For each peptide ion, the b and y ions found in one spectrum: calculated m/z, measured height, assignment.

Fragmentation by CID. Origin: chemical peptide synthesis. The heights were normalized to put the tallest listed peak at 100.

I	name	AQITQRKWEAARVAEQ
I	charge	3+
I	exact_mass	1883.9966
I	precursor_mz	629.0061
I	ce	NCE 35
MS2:
200.103;8 b2
276.119;1 y2
313.187;3 b3
337.185;1 y6²⁺
347.156;1 y3
372.704;1 y7²⁺
413.748;1 b7²⁺
414.235;2 b4
446.225;1 y4
506.788;9 b8²⁺
530.265;3 y9²⁺
542.293;1 b5
571.309;10 b9²⁺
594.312;3 y10²⁺
602.326;2 y5
606.828;4 b10²⁺
642.346;1 b11²⁺
672.363;4 y11²⁺
673.363;6 y6
698.394;2 b6
720.397;4 b12²⁺
736.392;7 y12²⁺
744.400;15 y7
769.931;2 b13²⁺
786.916;61 y13²⁺
805.450;12 b14²⁺
826.489;10 b7
843.458;100 y14²⁺
869.971;48 b15²⁺
873.442;12 y8
907.487;1 y15²⁺
1012.569;1 b8
1059.522;7 y9
1141.611;1 b9
1187.617;1 y10

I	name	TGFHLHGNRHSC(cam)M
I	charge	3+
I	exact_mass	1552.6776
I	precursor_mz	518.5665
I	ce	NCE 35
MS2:
150.058;1 y1
159.076;4 b2
222.106;1 b4²⁺
306.145;4 b3
310.089;10 y2
345.644;1 y5²⁺
347.177;6 b6²⁺
375.688;5 b7²⁺
397.121;16 y3
402.666;6 y6²⁺
431.176;26 y7²⁺
432.709;19 b8²⁺
443.204;15 b4
499.706;67 y8²⁺
534.180;6 y4
556.248;54 y9²⁺
556.288;54 b5
579.289;34 b10²⁺
622.805;29 b11²⁺
624.777;100 y10²⁺
690.281;6 y5
693.347;13 b6
698.312;70 y11²⁺
702.821;35 b12²⁺
726.822;48 y12²⁺
750.368;4 b7
804.324;2 y6
861.345;9 y7
864.411;1 b8
998.404;6 y8
1020.512;1 b9
1111.488;1 y9

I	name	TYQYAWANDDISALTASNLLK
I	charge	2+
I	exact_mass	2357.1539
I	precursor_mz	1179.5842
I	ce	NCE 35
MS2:
373.281;2 y3
393.177;6 b3
487.324;10 y4
509.301;2 y10²⁺
556.240;8 b4
565.843;2 y11²⁺
574.356;22 y5
623.356;2 y12²⁺
627.277;15 b5
645.393;17 y6
746.441;44 y7
773.410;3 y15²⁺
813.357;22 b6
859.525;40 y8
866.449;20 y16²⁺
884.394;20 b7
930.562;26 y9
983.499;19 y18²⁺
998.437;6 b8
1017.594;86 y10
1047.529;37 y19²⁺
1113.464;11 b9
1129.060;12 y20²⁺
1130.678;14 y11
1228.491;6 b10
1245.705;21 y12
1341.575;22 b11
1360.732;20 y13
1428.607;10 b12
1474.775;61 y14
1499.644;11 b13
1545.812;100 y15
1612.728;22 b14
1713.776;6 b15
1731.891;59 y16
1784.813;11 b16
1802.928;18 y17
1871.845;4 b17
1965.992;8 y18

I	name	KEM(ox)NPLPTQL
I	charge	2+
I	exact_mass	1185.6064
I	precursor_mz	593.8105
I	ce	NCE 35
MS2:
258.145;1 b2
260.160;5 y2
308.642;1 b5²⁺
361.208;3 y3
365.184;3 b6²⁺
405.180;3 b3
413.710;2 b7²⁺
458.261;87 y4
464.234;4 b8²⁺
519.223;38 b4
528.263;52 b9²⁺
571.345;6 y5
616.276;1 b5
668.398;10 y6
729.360;100 b6
782.441;4 y7
826.413;4 b7
927.460;10 b8
929.476;1 y8
1055.519;2 b9
1058.519;1 y9

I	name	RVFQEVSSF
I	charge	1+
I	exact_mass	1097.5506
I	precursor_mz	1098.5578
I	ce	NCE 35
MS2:
340.150;1 y3
403.245;6 b3
531.304;14 b4
660.346;100 b5
696.320;3 y6
759.415;18 b6
846.447;29 b7
933.479;51 b8
942.457;1 y8

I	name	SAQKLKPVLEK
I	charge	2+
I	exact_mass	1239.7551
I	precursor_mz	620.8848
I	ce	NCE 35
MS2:
276.155;18 y2
287.135;11 b3
293.184;3 y5²⁺
357.231;9 y6²⁺
377.235;2 b7²⁺
389.239;23 y3
413.773;3 y7²⁺
415.230;15 b4
477.821;13 y8²⁺
483.311;15 b9²⁺
488.308;5 y4
528.314;78 b5
541.850;15 y9²⁺
547.832;36 b10²⁺
577.369;26 y10²⁺
585.361;100 y5
656.409;22 b6
713.456;76 y6
753.462;4 b7
826.540;98 y7
852.530;26 b8
954.635;35 y8
965.614;41 b9
1082.693;3 y9
1094.657;58 b10

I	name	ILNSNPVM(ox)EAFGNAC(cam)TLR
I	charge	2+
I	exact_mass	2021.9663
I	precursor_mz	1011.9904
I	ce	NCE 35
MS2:
288.203;1 y2
341.218;2 b3
389.251;6 y3
428.250;3 b4
505.248;1 y9²⁺
542.293;13 b5
549.281;21 y4
620.318;23 y5
639.346;2 b6
643.287;1 y11²⁺
734.361;14 y6
738.414;6 b7
741.347;20 y13²⁺
791.383;75 y7
798.369;8 y14²⁺
841.885;7 y15²⁺
885.450;7 b8
898.906;30 y16²⁺
938.451;54 y8
955.448;7 y17²⁺
1009.488;1 y9
1014.492;1 b9
1085.530;10 b10
1138.531;27 y10
1232.598;18 b11
1285.566;28 y11
1289.620;4 b12
1384.635;5 y12
1403.662;6 b13
1474.699;8 b14
1481.688;100 y13
1595.730;8 y14
1634.730;3 b15
1682.762;5 y15
1735.778;1 b16
1796.805;1 y16
1848.862;6 b17

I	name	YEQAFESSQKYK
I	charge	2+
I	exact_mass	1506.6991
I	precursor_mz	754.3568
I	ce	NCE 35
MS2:
293.113;15 b2
310.176;15 y2
370.701;1 y6²⁺
421.172;23 b3
435.222;1 y7²⁺
438.271;7 y3
492.209;15 b4
508.756;2 y8²⁺
544.275;3 y9²⁺
566.330;7 y4
599.772;100 b10²⁺
608.304;64 y10²⁺
639.277;12 b5
653.362;21 y5
672.825;23 y11²⁺
681.304;1 b11²⁺
740.394;64 y6
768.320;9 b6
855.352;5 b7
869.436;75 y7
942.384;4 b8
1016.505;98 y8
1070.443;13 b9
1087.542;72 y9
1198.537;22 b10
1215.600;23 y10
1344.643;4 y11
1361.601;19 b11

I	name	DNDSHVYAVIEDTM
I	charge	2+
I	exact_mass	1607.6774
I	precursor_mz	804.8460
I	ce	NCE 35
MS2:
251.106;2 y2
345.104;1 b3
366.133;4 y3
416.167;1 b7²⁺
432.136;1 b4
451.686;1 b8²⁺
495.176;14 y4
501.220;1 b9²⁺
557.762;2 b10²⁺
569.195;3 b5
589.282;1 y10²⁺
608.260;51 y5
622.283;4 b11²⁺
632.798;1 y11²⁺
668.263;4 b6
679.797;5 b12²⁺
690.311;2 y12²⁺
707.328;17 y6
730.320;100 b13²⁺
747.332;1 y13²⁺
778.365;5 y7
831.327;8 b7
902.364;12 b8
941.428;3 y8
1001.432;88 b9
1040.497;2 y9
1114.516;55 b10
1177.556;1 y10
1243.559;17 b11
1264.588;1 y11
1358.586;9 b12
1379.615;1 y12
1459.634;1 b13